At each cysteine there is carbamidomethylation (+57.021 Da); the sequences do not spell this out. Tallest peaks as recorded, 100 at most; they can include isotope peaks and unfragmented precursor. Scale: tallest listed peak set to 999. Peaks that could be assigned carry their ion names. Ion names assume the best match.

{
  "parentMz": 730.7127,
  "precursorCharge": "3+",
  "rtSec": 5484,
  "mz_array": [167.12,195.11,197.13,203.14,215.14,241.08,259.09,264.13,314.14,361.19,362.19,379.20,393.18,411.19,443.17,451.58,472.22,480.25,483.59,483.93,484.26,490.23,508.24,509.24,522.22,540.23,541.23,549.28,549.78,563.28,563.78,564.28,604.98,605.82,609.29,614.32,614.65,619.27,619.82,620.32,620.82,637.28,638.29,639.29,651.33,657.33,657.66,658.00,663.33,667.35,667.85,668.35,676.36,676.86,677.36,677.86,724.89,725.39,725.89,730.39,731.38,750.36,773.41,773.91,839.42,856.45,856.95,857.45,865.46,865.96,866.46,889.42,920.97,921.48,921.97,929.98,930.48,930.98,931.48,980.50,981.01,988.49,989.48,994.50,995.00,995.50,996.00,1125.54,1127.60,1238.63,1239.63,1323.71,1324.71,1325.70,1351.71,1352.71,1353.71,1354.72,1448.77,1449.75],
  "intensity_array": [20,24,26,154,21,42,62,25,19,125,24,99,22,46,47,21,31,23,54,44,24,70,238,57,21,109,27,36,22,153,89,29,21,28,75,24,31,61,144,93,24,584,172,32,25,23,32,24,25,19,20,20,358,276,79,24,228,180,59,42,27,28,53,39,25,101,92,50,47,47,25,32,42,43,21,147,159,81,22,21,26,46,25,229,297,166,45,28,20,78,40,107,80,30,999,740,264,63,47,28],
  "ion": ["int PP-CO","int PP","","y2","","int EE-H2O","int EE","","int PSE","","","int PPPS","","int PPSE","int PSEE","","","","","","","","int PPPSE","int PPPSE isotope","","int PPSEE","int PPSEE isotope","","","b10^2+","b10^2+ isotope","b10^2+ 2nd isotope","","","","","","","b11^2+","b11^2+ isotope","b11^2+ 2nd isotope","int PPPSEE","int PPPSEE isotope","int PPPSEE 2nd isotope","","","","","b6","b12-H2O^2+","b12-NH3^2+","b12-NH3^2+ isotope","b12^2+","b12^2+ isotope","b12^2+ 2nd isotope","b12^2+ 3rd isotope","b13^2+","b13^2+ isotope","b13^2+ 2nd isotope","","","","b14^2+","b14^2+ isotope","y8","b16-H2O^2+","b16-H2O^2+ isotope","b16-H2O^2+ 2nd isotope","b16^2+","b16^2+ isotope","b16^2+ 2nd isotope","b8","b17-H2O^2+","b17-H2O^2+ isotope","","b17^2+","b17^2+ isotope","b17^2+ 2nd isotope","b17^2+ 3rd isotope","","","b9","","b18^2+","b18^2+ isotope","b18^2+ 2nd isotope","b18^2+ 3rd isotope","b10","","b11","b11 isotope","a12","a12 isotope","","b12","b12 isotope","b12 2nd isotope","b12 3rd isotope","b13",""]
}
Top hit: SGNTFRPEVHLLPPPSEELA [confident]
Mods: none | Monoisotopic mass: 2189.1117 Da | Precursor mass error: +2.1 ppm | Intensity explained: 87% | Cleavages seen: 11 of 19 | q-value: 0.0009 | Neutral mass: 2189.116 Da | Order not shown by the fragments: S1-R6, P7-E8, P15-S16, L19-A20

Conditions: Cleavage enzyme: trypsin.